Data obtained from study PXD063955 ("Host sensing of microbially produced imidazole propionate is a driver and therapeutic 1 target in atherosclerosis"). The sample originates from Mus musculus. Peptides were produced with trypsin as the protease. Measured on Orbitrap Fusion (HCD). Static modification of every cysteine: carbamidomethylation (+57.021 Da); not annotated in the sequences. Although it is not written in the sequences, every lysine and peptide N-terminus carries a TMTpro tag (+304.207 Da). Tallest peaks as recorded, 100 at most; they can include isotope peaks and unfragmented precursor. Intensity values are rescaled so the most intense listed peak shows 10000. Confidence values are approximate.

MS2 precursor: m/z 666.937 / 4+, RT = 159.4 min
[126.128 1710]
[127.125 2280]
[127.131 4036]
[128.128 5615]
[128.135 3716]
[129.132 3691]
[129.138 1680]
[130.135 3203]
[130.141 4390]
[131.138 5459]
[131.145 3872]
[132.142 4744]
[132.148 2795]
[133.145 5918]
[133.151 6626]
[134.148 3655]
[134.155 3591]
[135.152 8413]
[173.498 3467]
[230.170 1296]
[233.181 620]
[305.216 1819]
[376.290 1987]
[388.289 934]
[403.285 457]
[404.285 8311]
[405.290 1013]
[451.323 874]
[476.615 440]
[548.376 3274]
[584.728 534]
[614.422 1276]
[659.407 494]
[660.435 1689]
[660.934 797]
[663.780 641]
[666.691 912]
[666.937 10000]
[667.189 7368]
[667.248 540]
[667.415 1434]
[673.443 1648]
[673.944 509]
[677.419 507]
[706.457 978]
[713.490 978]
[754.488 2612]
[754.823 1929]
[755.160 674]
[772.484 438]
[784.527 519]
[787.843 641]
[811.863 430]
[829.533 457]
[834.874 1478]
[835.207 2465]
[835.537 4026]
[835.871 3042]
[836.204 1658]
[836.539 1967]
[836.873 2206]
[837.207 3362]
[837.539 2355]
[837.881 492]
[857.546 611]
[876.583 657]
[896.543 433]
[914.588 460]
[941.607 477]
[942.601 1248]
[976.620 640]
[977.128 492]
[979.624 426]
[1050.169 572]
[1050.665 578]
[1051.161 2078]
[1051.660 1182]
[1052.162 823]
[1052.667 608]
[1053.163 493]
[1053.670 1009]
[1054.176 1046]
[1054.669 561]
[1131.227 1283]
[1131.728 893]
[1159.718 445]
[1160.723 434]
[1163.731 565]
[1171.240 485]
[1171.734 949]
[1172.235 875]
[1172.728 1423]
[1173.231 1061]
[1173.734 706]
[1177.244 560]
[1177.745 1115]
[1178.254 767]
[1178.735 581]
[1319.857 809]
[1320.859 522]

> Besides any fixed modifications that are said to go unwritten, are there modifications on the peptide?
No modifications to list.

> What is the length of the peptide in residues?
A total of 13 residues.

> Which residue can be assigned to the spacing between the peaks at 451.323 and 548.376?
The interval measures 97.053 and matches proline (P), residue mass 97.053.

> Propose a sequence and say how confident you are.
VPLVAEKPLKEPK (prob. 99%)

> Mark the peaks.
- 126.128: reporter ion
- 127.125: reporter ion
- 127.131: reporter ion
- 128.128: reporter ion
- 128.135: reporter ion
- 129.132: reporter ion
- 129.138: reporter ion
- 130.135: reporter ion
- 130.141: reporter ion
- 131.138: reporter ion
- 131.145: reporter ion
- 132.142: reporter ion
- 132.148: reporter ion
- 133.145: reporter ion
- 133.151: reporter ion
- 134.148: reporter ion
- 134.155: reporter ion
- 135.152: reporter ion
- 305.216: intact tag
- 376.290: a1
- 404.285: b1
- 405.290: b1 isotope
- 451.323: y1
- 548.376: y2
- 584.728: y7+++
- 614.422: b3
- 659.407: y3-H2O
- 660.435: y6++
- 660.934: y6++ isotope
- 666.937: prec++++
- 667.189: prec++++ isotope
- 673.443: b7++
- 673.944: b7++ isotope
- 677.419: y3
- 706.457: b11+++
- 713.490: b4
- 754.488: y12+++
- 754.823: y12+++ isotope
- 755.160: y12+++ 2nd isotope
- 784.527: b5
- 876.583: y7++
- 942.601: int PLVAEK
- 976.620: y9++
- 977.128: y9++ isotope
- 1050.169: b11-H2O++
- 1050.665: b11-H2O++ isotope
- 1131.227: y12++
- 1131.728: y12++ isotope
- 1319.857: y6
- 1320.859: y6 isotope